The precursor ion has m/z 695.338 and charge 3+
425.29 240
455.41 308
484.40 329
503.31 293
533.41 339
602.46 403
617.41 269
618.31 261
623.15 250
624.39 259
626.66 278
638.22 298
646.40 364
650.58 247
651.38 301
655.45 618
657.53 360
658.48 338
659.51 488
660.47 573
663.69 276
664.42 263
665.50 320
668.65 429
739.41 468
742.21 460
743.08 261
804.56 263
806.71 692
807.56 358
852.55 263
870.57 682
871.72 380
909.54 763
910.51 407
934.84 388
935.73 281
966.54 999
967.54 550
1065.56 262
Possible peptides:
1. NTEKEGSSWVGGIE[+57.0215]KYSR [0.40]
2. NTEKEGSSWVGGIEK[+57.0215]YSR [0.35]
Too few site-determining ions to place the modification firmly.
Measured neutral mass: 2082.992 Da
Interpreted peaks for the first candidate: 966.54 is y8, 909.54 is y7, 806.71 is y14++, 870.57 is y15++, 967.54 is y8 isotope, 739.41 is y5, 742.21 is y13++, 910.51 is y7 isotope, 934.84 is y16++, 657.53 is y17+++, 533.41 is y9++, 626.66 is y10++, 664.42 is b13-H2O++, 852.55 is y6, 1065.56 is y9, 425.29 is y3

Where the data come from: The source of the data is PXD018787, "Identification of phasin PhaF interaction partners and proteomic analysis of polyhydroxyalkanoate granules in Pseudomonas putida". The sample was prepared from Pseudomonas putida KT2440. Proteins were proteolysed with trypsin. Spectra from LTQ Orbitrap Velos, fragmentation method CID. Fragments were measured at unit resolution, so match them within 0.5 m/z.